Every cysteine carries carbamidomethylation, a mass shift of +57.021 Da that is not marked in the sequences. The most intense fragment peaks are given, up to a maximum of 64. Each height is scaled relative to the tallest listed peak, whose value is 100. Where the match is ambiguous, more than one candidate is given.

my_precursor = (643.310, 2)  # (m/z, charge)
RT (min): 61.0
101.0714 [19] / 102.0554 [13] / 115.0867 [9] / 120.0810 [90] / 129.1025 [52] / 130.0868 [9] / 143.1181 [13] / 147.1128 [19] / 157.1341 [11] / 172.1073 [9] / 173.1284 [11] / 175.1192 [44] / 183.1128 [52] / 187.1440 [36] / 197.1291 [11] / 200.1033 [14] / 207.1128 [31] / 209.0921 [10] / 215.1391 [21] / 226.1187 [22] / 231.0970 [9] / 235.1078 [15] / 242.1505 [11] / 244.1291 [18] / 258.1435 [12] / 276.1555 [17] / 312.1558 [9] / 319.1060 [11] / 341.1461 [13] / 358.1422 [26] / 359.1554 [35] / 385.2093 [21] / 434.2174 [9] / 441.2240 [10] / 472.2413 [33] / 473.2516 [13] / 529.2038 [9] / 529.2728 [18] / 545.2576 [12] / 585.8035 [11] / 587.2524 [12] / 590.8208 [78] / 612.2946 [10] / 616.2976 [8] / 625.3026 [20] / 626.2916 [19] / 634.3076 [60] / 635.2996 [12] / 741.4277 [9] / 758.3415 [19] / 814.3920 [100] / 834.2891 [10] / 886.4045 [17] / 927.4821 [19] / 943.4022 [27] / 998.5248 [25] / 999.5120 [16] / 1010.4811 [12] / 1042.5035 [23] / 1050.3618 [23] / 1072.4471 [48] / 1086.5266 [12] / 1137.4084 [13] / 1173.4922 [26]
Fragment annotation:
* 634.3076 = precursor-H2O++
* 175.1192 = y1
* 625.3026 = b6-H2O
* 626.2916 = y6-NH3
* 101.0714 = a1
* 758.3415 = y7
* 529.2728 = y5
* 886.4045 = y8
* 200.1033 = b2
* 1086.5266 = y10
* 172.1073 = a2
Candidate: QASLQDNPDAAR (90%)
Modified residues: none | Calculated monoisotopic mass: 1284.6058 Da | Intensity explained: 18% | Bond coverage: 5 of 11 | Neutral mass: 1284.605 Da | Residues the ladder does not order: Q1-A2, S3-L4, D6-N7, P8-A11

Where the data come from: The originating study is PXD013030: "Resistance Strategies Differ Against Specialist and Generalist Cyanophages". The peptides result from digestion with trypsin. Instrument and fragmentation method: Q Exactive, HCD.